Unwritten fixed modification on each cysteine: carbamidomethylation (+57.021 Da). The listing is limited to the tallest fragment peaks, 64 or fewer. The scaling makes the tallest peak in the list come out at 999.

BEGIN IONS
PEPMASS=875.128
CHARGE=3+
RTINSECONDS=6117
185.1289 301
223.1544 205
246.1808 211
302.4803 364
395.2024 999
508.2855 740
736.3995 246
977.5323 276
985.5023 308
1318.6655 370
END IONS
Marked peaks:
246.1808 y(2)
985.5023 y(8)
1318.6655 y(11)
395.2024 b(4)
508.2855 b(5)
736.3995 b(7)
977.5323 b(9)
Peptide matches:
#1 SGIHIIDLQQSLGYIDKAYDFVK	0.90
Formula: C121H187N29O36
Matched intensity: 78%
Neutral mass: 2622.362 Da
Order not fixed by the main ion series: S1-H4, I6-D7, L8-Q9, Q10-L12, G13-I15, D16-F21, V22-K23

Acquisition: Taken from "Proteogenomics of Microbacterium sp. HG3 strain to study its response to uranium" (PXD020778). Organism: Microbacterium sp. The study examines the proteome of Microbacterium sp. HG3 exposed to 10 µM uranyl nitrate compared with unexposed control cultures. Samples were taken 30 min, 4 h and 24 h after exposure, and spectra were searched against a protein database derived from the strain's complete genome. Recorded for this sample: strain: HG3. Proteins were subjected to digestion with trypsin. Data were collected on Q Exactive HF.